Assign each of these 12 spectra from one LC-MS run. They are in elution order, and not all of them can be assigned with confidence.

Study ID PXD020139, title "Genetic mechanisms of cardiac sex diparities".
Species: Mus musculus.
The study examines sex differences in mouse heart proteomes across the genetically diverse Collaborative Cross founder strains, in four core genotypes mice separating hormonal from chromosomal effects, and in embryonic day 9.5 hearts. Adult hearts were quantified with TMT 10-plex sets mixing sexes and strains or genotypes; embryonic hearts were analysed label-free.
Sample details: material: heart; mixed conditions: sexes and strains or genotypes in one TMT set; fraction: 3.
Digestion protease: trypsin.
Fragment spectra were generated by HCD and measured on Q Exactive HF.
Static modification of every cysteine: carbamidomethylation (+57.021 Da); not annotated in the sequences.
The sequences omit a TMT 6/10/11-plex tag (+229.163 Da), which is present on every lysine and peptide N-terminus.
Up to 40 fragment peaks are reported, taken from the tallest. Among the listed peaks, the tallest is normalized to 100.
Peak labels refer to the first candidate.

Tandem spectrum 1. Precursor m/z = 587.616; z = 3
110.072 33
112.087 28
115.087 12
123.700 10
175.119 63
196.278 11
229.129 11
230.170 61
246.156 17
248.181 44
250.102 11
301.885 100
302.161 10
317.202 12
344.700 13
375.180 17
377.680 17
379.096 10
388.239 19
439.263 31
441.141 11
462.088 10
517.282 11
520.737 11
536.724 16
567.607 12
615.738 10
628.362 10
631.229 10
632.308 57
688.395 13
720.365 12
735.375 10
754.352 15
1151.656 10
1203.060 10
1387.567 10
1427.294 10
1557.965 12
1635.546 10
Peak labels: none made
Potential peptides: unidentified
Measured neutral mass: 1759.826 Da

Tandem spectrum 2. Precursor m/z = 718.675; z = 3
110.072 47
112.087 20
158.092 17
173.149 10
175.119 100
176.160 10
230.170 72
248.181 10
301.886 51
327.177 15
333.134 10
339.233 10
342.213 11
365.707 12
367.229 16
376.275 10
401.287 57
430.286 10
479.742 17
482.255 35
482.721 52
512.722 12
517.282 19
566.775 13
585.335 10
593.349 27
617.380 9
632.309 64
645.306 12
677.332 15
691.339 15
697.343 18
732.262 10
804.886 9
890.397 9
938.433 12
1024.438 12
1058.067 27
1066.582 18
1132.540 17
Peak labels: none made
Potential peptides: not identified
Measured neutral mass: 2153.003 Da

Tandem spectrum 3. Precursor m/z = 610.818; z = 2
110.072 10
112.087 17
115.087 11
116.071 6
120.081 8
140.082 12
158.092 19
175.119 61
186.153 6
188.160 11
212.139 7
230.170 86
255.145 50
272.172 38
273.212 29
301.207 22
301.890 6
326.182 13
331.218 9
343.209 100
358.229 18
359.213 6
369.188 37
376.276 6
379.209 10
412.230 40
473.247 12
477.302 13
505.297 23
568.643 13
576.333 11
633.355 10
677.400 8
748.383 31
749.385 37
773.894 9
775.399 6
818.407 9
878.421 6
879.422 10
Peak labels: none made
Potential peptides: unidentified
Measured neutral mass: 1219.621 Da

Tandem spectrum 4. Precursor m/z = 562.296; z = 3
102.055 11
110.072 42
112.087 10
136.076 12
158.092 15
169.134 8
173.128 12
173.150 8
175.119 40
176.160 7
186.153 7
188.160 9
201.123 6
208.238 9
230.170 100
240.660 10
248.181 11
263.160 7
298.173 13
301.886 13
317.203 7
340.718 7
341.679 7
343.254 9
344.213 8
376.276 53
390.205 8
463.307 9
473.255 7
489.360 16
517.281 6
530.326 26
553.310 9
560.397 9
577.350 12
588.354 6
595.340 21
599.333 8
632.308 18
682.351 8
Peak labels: none made
Potential peptides: not identified
Measured neutral mass: 1683.866 Da

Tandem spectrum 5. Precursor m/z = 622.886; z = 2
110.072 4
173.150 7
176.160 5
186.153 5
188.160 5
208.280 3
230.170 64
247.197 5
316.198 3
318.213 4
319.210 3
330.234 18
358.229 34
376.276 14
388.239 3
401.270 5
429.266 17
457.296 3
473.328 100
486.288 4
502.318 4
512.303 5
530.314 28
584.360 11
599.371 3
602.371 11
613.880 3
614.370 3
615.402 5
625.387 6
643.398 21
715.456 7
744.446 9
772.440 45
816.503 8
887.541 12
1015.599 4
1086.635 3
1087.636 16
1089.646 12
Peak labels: 376.276 (y1+ +K); 473.328 (y2+ +P); 602.371 (y3+ +E); 715.456 (y4+ +L); 816.503 (y5+ +T); 887.541 (y6+ +A); 358.229 (b1+ +Q); 429.266 (b2+ +A); 530.314 (b3+ +T); 643.398 (b4+ +L); 772.440 (b5+ +E); 584.360 (y3-H2O+); 512.303 (b3-H2O+); 625.387 (b4-H2O+); 330.234 (a1+); 401.270 (a2+); 502.318 (a3+); 615.402 (a4+); 744.446 (a5+); 613.880 (precursor-H2O++); 614.370 (precursor-NH3++); 230.170 (whole tag)
Potential peptides: {"QATLEPK": 0.90}
Chemical formula: C50[13C]8H99N11[15N]2O16 | Measured neutral mass: 1243.757 Da | Stretches of unproven order: none

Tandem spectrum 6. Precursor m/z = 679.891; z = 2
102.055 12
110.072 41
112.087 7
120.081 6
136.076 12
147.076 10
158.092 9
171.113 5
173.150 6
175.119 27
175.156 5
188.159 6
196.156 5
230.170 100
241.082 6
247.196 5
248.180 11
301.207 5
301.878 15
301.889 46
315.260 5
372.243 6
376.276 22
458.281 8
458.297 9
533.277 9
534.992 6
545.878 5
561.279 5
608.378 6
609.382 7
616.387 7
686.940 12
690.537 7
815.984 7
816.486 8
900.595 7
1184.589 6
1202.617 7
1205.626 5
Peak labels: none made
Potential peptides: unidentified
Measured neutral mass: 1357.767 Da

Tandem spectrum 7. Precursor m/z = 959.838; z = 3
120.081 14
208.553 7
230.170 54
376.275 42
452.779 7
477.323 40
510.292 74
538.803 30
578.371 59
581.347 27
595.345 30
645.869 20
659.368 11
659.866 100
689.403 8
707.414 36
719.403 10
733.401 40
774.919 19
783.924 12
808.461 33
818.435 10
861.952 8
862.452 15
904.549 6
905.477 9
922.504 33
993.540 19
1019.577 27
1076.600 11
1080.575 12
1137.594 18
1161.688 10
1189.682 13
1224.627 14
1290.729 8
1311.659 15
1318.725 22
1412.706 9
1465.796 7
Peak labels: none made
Potential peptides: no reliable match
Measured neutral mass: 2876.492 Da

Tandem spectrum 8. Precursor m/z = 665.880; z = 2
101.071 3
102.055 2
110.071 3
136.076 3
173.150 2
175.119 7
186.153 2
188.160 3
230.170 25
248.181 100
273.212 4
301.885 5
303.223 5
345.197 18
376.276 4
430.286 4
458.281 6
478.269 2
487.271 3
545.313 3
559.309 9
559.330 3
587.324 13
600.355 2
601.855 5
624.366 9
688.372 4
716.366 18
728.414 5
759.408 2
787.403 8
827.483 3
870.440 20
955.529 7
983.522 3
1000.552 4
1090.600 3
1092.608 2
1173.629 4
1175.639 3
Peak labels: 175.119 (y1+ +R); 487.271 (b2+ +QE); 600.355 (b3+ +L); 728.414 (b4+ +Q); 827.483 (b5+ +V); 955.529 (y8-H2O+); 478.269 (y8-H2O++); 101.071 (imm. Q); 102.055 (imm. E); 230.170 (whole tag)
Potential peptides: {"QELQVLSER": 0.80, "none of these": 0.20}
Measured neutral mass: 1329.745 Da

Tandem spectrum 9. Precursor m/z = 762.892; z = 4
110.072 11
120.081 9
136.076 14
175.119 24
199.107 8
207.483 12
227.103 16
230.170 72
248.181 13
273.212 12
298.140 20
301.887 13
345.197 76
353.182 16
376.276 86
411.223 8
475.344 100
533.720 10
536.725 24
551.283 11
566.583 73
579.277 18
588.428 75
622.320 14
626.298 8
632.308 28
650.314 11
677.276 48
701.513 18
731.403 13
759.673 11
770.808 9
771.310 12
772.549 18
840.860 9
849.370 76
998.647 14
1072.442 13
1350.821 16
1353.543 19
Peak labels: none made
Potential peptides: unassigned
Measured neutral mass: 3047.539 Da

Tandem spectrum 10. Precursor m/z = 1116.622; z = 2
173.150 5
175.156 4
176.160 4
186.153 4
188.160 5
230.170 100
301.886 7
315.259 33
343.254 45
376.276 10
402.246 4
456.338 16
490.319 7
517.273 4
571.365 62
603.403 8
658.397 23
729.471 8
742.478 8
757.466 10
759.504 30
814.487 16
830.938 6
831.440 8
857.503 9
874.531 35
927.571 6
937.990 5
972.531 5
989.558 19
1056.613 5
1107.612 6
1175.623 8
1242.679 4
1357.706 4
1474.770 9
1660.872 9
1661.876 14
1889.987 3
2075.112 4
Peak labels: none made
Potential peptides: unassigned
Measured neutral mass: 2231.229 Da

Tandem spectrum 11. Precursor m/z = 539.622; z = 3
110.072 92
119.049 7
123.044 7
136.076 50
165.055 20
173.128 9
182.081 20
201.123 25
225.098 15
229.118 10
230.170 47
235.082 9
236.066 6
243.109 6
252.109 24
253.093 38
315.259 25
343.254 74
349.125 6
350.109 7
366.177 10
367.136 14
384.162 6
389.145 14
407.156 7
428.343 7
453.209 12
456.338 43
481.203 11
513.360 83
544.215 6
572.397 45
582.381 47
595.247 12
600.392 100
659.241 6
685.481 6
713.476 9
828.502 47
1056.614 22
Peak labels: none made
Potential peptides: unknown
Measured neutral mass: 1615.844 Da

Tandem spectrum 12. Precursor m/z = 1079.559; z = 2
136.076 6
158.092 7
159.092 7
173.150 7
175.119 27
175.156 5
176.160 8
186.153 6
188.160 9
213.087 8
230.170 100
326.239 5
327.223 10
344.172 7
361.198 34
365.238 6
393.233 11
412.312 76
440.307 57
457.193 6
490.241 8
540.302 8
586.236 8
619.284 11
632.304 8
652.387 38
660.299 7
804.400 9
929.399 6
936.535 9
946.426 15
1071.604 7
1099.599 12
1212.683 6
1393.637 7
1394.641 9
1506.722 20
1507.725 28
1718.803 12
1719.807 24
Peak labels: none made
Potential peptides: none found
Measured neutral mass: 2157.103 Da